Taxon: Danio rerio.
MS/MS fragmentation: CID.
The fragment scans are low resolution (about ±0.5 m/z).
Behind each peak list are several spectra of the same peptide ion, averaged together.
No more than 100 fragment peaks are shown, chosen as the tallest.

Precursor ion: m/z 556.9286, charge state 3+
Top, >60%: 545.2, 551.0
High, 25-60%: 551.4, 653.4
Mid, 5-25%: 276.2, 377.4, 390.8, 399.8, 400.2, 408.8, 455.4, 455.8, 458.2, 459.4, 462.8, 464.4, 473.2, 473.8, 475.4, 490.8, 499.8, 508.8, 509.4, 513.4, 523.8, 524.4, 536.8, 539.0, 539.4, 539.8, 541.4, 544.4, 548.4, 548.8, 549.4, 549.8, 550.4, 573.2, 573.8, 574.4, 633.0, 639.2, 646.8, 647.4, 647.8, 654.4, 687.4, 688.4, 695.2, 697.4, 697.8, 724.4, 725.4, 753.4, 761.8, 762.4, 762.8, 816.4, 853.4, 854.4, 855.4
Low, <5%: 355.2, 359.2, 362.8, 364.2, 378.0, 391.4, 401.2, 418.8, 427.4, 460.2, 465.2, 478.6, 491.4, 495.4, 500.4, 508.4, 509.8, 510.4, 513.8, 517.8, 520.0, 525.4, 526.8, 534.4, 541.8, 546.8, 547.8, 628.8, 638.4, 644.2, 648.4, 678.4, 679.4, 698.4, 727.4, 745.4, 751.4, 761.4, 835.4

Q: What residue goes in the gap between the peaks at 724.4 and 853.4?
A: Observed difference: 129.0. Matching residue: glutamate (E). Residue mass: 129.0.

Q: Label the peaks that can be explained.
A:
276.2  y(2)+
524.4  y(4)+
653.4  y(5)+
724.4  y(6)+
853.4  y(7)+
458.2  b(4)+
745.4  b(7)+
816.4  b(8)+
408.8  b(8)++
473.2  b(9)++
508.8  b(10)++
646.8  b(12)++
697.4  b(13)++
761.8  b(14)++
399.8  b(8)-H2O++
551.0  precursor-H2O+++
525.4  y(4)+ 13C
654.4  y(5)+ 13C
725.4  y(6)+ 13C
854.4  y(7)+ 13C

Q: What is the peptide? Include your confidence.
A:
- RGEDVSTAEAEFTEK (0.99)